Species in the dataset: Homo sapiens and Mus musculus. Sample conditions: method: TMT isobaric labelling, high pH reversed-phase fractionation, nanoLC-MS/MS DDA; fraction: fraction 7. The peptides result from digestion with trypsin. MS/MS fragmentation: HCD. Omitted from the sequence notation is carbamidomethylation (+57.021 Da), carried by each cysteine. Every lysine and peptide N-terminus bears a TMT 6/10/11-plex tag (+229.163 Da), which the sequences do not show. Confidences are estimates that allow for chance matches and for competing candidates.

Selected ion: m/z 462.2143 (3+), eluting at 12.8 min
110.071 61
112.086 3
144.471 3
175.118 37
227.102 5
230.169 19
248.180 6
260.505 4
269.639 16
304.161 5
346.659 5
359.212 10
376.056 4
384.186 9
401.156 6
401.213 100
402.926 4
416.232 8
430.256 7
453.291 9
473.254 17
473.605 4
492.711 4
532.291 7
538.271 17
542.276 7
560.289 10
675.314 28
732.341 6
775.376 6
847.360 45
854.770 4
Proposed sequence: EGGSDGDHPER
Assignment confidence: 0.99
Molecular formula: C52[13C]4H86N17[15N]O23; Precursor error: -0.5 ppm; Intensity explained: 88%; Bond coverage: 10 of 10; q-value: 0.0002; Precursor neutral mass: 1383.621 Da; Order not fixed by the main ion series: none
Ion assignments:
- 401.213: y_3
- 110.071: imm. H
- 847.360: b_7
- 175.118: y_1
- 675.314: b_5
- 230.169: intact tag
- 473.254: b_3
- 538.271: y_4
- 269.639: y_4^2
- 359.212: b_1
- 560.289: b_4
- 384.186: y_3-NH3
- 416.232: b_2
- 542.276: b_4-H2O
- 532.291: a_4
- 732.341: b_6
- 227.102: int(PE)
- 304.161: y_2
- 346.659: y_6-H2O^2
- 492.711: b_8^2
- 112.086: imm. R-NH3